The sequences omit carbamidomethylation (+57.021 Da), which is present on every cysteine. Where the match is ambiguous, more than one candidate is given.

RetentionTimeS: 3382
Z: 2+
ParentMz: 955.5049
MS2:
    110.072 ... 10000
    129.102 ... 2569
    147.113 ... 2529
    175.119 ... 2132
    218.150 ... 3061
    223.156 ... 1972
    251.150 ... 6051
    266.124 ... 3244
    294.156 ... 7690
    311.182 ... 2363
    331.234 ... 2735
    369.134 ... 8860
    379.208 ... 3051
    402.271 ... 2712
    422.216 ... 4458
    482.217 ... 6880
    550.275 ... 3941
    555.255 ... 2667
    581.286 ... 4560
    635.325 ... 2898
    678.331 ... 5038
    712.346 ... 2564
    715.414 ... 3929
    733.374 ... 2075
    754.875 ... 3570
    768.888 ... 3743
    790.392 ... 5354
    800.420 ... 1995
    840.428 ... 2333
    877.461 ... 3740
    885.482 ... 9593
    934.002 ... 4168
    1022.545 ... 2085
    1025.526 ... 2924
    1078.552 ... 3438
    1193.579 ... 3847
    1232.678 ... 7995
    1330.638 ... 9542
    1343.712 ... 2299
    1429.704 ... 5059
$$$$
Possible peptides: {"(+43.01)-LHQQQPLHPEWAALAK": "very high, 99%"}
Molecular formula: C87H132N26O23; Error: -0.3 ppm; From protein: Methylmalonyl-CoA mutase, mitochondrial (MMUT, P22033); Protein positions: 33-48; Neutral mass: 1908.995 Da
Fragment annotation: H immonium 110.072, a1 129.102, y1 147.113, y2 218.150, LH-CO internal 223.156, LH internal 251.150, HQ internal 266.124, b2 294.156, y3 331.234, y4 402.271, b3 422.216, b4 550.275, PEWAA internal 555.255, b5 678.331, b12(2+) 754.875, b13(2+) 790.392, y14-NH3(2+) 800.420, y15(2+) 877.461, y8 885.482, y9 1022.545, b8 1025.526, y11 1232.678, y12-NH3 1343.712

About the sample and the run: Organism: Homo sapiens. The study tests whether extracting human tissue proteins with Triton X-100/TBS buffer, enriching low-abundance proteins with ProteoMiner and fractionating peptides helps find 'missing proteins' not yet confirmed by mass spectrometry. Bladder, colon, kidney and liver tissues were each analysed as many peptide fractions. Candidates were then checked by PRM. Experimental condition: material: liver tissue; method: LC-MS/MS, Q Exactive HF. Note that fragmentation was by HCD.